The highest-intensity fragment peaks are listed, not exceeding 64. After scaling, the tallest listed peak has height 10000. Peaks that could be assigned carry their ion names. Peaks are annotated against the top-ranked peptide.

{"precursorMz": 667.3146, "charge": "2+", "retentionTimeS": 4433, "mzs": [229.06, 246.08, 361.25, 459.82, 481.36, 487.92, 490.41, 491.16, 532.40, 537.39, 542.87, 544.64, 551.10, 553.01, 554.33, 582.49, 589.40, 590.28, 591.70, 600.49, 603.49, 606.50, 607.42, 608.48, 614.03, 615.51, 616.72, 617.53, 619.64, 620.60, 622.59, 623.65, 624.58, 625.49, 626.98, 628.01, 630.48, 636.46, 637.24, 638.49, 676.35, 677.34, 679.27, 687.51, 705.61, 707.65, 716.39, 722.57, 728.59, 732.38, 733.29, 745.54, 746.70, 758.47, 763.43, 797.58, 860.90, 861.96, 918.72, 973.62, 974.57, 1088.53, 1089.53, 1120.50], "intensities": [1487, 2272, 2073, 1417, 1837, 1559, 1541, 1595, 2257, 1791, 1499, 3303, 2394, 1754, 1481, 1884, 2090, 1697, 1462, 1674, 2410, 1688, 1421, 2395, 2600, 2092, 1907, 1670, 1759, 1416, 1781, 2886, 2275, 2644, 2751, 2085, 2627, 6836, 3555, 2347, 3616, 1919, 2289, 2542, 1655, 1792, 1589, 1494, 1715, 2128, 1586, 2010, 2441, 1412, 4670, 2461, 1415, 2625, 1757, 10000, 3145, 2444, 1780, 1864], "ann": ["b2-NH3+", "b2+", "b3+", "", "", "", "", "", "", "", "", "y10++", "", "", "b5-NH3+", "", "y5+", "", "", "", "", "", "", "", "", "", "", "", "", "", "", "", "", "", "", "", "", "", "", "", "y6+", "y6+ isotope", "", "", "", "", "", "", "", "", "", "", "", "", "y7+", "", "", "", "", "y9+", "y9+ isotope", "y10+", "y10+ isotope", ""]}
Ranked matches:
* NMDPLSSVM[Oxidation]APR, 98%
PTMs: oxidation on M9 | Theoretical neutral mass: 1332.6166 Da | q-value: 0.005 | Measured neutral mass: 1332.615 Da | Residues the ladder does not order: N1-M2, P4-L5, V8-R12

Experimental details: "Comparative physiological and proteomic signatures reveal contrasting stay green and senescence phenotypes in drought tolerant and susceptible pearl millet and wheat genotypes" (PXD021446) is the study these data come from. The study's record names Triticum aestivum and [Pennisetum] glaucum subsp. monodii. Protease for the digest: trypsin. The peptide ions were fragmented by CID; the mass spectrometer was LTQ Orbitrap Elite. Fragment masses are of low resolution, good to about 0.5 m/z.